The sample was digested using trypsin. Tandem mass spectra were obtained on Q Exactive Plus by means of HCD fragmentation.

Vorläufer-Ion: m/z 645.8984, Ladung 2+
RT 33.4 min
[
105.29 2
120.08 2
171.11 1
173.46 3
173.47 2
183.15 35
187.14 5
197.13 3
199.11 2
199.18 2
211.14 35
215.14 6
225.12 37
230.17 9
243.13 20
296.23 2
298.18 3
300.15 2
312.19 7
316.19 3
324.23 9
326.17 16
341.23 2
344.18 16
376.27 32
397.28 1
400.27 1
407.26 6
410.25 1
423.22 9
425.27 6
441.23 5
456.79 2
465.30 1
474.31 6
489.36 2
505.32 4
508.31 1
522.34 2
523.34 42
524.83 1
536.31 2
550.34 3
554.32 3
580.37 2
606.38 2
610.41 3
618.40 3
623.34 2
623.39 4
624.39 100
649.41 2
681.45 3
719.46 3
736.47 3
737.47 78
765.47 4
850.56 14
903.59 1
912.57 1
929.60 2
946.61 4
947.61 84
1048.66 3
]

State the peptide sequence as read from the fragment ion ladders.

With a charge of 2+, the precursor at m/z 645.8984 amounts to 1289.782 Da as a neutral molecule.

The y ions, taken from the C-terminus, build up from water plus a proton (19.018):
y1 376.27: +357.25 = K(+229.16)
y2 523.34: +147.07 = F
y3 624.39: +101.05 = T
y4 737.47: +113.08 = L/I
y5 850.56: +113.09 = L/I
y6 947.61: +97.05 = P
y7 1048.66: +101.05 = T
Last y -> MH+ (whole peptide): 242.13 = possibly E + L/I

b series | from N-terminus | start H+ (1.007):
b2 243.13: +242.12 = possibly E + L/I
b3 344.18: +101.05 = T
b4 441.23: +97.05 = P
b5 554.32: +113.09 = L/I

Sequence with mass gaps: [gap 242.12]TPLLTFK(+229.16). Read L as L or I.

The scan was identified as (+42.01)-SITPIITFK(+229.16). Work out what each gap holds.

Gap 242.12 -> (+42.01)-SI (242.127)
The whole peptide comes to 1289.780 Da, against 1289.782 measured.

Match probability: 0.99
Interpreted peaks:
| m/z | ion |
|---|---|
| 624.39 | y3 |
| 947.61 | y6 |
| 737.47 | y4 |
| 523.34 | y2 |
| 225.12 | b2-H2O |
| 211.14 | int PI |
| 183.15 | int PI-CO |
| 376.27 | y1 |
| 243.13 | b2 |
| 326.17 | b3-H2O |
| 344.18 | b3 |
| 850.56 | y5 |
| 423.22 | b4-H2O |
| 230.17 | cleaved tag |
| 324.23 | int PII |
| 312.19 | int ITP |
| 474.31 | y6^2 |
| 425.27 | int ITPI |
| 215.14 | a2 |
| 441.23 | b4 |
| 316.19 | a3 |
| 554.32 | b5 |
| 719.46 | y4-H2O |
| 1048.66 | y7 |
| 606.38 | y3-H2O |
| 929.60 | y6-H2O |
| 199.11 | int TP |
| 120.08 | imm. F |
| 536.31 | b5-H2O |
| 171.11 | int TP-CO |
| 465.30 | y6-H2O^2 |
| 524.83 | y7^2 |
Probably co-isolated: (+229.16)-GLPIAC(+57.02)SAAVFLEK(+229.16) (3+), giving b2 400.27, y2 505.32, b4 610.41, y3 618.40, b5 681.45, y4 765.47